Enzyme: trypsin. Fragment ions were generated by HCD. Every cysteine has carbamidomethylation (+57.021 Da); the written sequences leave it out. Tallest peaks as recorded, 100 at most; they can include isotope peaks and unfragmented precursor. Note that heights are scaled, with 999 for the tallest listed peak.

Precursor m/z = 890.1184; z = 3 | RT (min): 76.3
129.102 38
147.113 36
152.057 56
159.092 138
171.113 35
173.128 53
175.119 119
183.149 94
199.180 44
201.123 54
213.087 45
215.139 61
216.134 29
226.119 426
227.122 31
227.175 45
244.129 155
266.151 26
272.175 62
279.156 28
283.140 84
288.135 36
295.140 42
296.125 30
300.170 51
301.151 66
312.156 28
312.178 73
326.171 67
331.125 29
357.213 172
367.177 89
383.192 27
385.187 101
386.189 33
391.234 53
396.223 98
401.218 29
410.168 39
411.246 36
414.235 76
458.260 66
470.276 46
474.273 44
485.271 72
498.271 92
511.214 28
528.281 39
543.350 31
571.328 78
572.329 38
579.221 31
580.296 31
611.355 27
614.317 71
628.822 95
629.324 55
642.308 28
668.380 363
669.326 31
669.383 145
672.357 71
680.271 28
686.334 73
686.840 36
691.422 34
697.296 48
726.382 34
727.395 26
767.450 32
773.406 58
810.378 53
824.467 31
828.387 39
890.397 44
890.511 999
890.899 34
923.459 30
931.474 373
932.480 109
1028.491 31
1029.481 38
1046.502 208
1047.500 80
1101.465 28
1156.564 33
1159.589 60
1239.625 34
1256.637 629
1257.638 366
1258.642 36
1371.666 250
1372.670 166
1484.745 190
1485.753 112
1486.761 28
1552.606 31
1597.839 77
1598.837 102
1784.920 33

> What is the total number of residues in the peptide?
23 amino acid residues.

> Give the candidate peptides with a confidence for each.
* [Carbamyl]-SILTDNPTWIIDPIDGTTNFVHR - 0.99

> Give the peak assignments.
y11 = 1256.64; b2-H2O = 226.12; y8 = 931.47; y11 isotope = 1257.64; y12 = 1371.67; y9 = 1046.50; y13 = 1484.75; b3 = 357.21; y12 isotope = 1372.67; b2 = 244.13; immonium W = 159.09; y1 = 175.12; y13 isotope = 1485.75; y8 isotope = 932.48; y14 isotope = 1598.84; int PTW = 385.19; y11++ = 628.82; int PTWI = 498.27; int PTW-H2O = 367.18; y9 isotope = 1047.50; y14 = 1597.84; y12++ = 686.33; y2 = 312.18; y5 = 672.36; int IDP = 326.17; b4 = 458.26; int WI-CO = 272.18; int LT = 215.14; y10 = 1159.59; y6 = 773.41; y11++ isotope = 629.32; int WI = 300.17; int DP = 213.09; int IL = 227.18; int IL-CO = 199.18; int WIID = 528.28; y9-NH3 = 1029.48; y3 = 411.25; y11 2nd isotope = 1258.64; int TW = 288.14; y12++ isotope = 686.84; int PTWIID = 726.38; y20++ = 1156.56; int PTW isotope = 386.19; y9-H2O = 1028.49; b6-H2O = 669.33; b2-H2O isotope = 227.12; y10++ = 580.30; int TDN = 331.13; int TWI = 401.22; a2 = 216.13; y13 2nd isotope = 1486.76; int PIDG = 383.19; int PTWII = 611.36

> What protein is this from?
Inositol monophosphatase 1 (IMPA1, P29218), residues 79 to 101.